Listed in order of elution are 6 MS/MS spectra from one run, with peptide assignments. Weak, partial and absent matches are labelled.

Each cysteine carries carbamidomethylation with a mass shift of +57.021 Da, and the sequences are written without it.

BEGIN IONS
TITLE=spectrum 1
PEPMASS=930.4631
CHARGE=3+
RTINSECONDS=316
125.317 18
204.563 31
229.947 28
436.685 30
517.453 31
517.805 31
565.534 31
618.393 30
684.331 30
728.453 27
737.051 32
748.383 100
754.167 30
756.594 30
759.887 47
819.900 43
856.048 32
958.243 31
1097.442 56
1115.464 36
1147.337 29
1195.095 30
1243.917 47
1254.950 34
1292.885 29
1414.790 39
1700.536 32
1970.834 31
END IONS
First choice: none found

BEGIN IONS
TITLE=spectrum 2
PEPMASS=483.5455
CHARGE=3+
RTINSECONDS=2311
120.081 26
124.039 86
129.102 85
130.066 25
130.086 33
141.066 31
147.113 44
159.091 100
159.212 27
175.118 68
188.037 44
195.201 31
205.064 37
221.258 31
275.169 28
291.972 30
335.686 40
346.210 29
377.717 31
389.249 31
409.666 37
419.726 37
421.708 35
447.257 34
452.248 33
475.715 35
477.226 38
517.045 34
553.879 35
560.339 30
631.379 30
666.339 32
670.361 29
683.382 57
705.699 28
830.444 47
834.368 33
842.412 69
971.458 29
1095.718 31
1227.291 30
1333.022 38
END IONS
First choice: unknown

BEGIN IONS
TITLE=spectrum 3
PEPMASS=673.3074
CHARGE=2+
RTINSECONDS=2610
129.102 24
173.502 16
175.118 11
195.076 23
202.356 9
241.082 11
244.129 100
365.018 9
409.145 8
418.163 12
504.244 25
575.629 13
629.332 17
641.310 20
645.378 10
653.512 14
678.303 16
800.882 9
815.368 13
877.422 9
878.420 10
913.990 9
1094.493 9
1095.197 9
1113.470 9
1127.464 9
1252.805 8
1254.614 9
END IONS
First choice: none found

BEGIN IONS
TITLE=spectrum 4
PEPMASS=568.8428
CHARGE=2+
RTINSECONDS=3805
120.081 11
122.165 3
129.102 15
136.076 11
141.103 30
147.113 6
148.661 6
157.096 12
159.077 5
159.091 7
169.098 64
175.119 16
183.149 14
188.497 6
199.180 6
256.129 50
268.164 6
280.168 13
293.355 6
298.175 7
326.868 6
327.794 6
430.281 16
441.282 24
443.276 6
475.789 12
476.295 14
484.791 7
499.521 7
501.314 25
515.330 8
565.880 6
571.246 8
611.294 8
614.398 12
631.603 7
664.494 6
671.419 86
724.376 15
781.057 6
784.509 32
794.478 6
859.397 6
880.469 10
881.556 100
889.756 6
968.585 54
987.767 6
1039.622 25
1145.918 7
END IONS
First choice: none found

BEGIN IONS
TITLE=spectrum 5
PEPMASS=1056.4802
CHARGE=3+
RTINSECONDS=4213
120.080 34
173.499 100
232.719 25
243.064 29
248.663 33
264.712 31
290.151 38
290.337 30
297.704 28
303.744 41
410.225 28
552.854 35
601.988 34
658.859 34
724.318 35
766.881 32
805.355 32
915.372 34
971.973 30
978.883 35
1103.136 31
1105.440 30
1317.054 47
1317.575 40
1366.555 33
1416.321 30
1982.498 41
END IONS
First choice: no peptide assigned

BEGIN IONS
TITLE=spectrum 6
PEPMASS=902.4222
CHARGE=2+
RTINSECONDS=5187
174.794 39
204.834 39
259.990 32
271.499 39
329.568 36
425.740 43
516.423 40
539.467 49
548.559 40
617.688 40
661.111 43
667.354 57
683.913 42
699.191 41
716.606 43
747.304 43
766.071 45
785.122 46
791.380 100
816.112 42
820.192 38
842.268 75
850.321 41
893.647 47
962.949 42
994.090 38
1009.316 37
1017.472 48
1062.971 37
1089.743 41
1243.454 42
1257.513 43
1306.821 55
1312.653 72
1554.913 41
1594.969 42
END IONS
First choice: unidentified

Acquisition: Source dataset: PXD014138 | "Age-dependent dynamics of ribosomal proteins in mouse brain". Species: Mus musculus. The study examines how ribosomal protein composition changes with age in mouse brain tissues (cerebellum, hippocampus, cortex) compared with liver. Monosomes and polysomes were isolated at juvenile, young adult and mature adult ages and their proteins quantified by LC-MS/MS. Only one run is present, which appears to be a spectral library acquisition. Peptides were generated by digestion with trypsin. Recorded on Orbitrap Fusion.